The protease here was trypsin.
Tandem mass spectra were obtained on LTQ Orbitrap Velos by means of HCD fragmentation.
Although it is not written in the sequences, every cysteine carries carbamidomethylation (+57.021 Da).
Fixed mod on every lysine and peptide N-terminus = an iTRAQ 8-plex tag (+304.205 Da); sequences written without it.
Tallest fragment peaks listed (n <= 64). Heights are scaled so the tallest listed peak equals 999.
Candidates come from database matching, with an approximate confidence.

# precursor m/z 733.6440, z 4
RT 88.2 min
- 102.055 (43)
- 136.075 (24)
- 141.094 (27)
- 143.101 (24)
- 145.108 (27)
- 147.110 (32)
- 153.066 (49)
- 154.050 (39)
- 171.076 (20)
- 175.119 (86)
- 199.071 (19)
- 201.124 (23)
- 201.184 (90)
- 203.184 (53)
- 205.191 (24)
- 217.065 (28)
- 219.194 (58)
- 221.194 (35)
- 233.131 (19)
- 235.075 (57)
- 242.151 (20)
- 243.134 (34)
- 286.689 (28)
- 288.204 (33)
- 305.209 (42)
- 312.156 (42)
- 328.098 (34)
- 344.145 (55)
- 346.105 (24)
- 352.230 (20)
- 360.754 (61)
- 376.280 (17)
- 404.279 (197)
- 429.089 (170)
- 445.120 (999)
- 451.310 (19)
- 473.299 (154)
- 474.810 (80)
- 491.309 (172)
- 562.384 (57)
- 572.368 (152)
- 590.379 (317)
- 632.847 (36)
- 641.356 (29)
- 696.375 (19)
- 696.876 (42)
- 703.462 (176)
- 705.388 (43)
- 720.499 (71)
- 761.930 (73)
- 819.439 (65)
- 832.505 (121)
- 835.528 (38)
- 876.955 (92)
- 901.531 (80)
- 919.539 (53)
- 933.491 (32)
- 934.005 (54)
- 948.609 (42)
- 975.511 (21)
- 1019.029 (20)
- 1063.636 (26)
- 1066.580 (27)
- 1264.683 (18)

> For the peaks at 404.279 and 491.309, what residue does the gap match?
For a gap of 87.030, the match is serine (S), with residue mass 87.032.

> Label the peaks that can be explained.
y1	175.119
y2	288.204
y3	720.499
y3++	360.754
y4	835.528
y5	948.609
y5++	474.810
y6	1063.636
y7++	641.356
y8++	705.388
y9++	761.930
y10++	819.439
y11++	876.955
y12++	933.491
b1	404.279
b2	491.309
b3	590.379
b4	703.462
b5	832.505
b6	919.539
b7	1066.580
y7-NH3++	632.847
y8-H2O++	696.375
y8-NH3++	696.876
b2-H2O	473.299
b3-H2O	572.368
b6-H2O	901.531
a1	376.280
a3	562.384
SM[Oxidation]-H2O internal	217.065
SM[Oxidation] internal	235.075
LQ internal	242.151
LE internal	243.134
IDD internal	344.145
immonium E	102.055
intact tag	305.209
y12++ M+1	934.005

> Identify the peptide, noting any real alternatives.
VSVLESM[Oxidation]IDDLQW[Dioxidation]DIDKIR (highly likely)

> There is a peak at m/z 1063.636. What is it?
The signal at m/z 1063.636 corresponds to y6, namely the last 6 residues (DIDKIR), charge 1+.

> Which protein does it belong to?
E3 ubiquitin protein ligase (Rnf20, D3ZYQ9, Rattus norvegicus), residues 264 to 282; the same sequence is also encoded elsewhere (other genes: 1).

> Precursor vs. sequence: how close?
Referenced to the computed m/z of 733.6453, the error is -1.8 ppm.